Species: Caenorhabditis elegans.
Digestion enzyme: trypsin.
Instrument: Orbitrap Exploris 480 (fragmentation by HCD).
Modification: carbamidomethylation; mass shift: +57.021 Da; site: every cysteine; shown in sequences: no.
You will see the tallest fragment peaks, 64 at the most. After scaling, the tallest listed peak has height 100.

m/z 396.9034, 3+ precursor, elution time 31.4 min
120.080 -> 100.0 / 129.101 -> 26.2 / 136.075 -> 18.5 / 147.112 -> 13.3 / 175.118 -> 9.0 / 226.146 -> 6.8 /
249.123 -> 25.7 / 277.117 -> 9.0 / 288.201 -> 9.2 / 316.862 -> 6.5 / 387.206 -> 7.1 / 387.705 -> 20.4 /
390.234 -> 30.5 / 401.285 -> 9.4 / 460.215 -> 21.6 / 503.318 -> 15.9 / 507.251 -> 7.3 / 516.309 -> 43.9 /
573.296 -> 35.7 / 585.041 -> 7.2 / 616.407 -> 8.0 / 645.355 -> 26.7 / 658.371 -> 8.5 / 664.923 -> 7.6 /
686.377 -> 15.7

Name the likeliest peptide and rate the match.
RTDSLLIGSVK (confident)

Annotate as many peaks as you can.
b5 (573.30); y4 (390.23); y1-H2O (129.10); b4 (460.22); y5 (503.32); b6 (686.38); y1 (147.11); y6 (616.41)

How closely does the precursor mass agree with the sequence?
The theoretical value, m/z 396.9031, yields a relative error of +0.8 ppm.